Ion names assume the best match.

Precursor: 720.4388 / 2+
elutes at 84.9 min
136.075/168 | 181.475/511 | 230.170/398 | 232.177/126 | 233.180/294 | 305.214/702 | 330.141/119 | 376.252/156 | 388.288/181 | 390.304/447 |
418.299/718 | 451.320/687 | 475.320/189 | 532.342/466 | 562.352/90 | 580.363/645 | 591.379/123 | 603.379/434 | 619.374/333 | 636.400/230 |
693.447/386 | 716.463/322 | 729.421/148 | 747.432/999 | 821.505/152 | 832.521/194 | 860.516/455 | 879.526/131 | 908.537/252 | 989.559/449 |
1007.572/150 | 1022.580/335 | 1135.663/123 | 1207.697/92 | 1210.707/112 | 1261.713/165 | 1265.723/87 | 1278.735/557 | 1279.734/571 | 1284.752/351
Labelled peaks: y1 +K[TMTpro] at 451.320, y2 +E at 580.363, y3 +I at 693.447, y4 +Q at 821.505, y5 +S at 908.537, y6 +N at 1022.580, b1 +[TMTpro]-L at 418.299, b2 +N at 532.342, b3 +S at 619.374, b4 +Q at 747.432, b5 +I at 860.516, b6 +E at 989.559, y2-H2O at 562.352, b4-H2O at 729.421, a1 at 390.304, a3 at 591.379, a5 at 832.521, internal NSQ at 330.141, intact tag at 305.214
Plausible peptides: {"[TMTpro]-LNSQIEK[TMTpro]": "99%"}
PTMs: a TMTpro tag on the N-terminus and a TMTpro tag on K7 | Precursor error: -0.7 ppm | Bonds covered: 6 of 6 | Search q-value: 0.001

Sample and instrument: Organisms in this study: Homo sapiens and Mus musculus. The sample: run type: fraction series; material: hippocampus; tmt channels: wild type and Crbn knockout mice (4 each); fraction: 10. Cleaved with trypsin. Acquisition: HCD on Orbitrap Eclipse.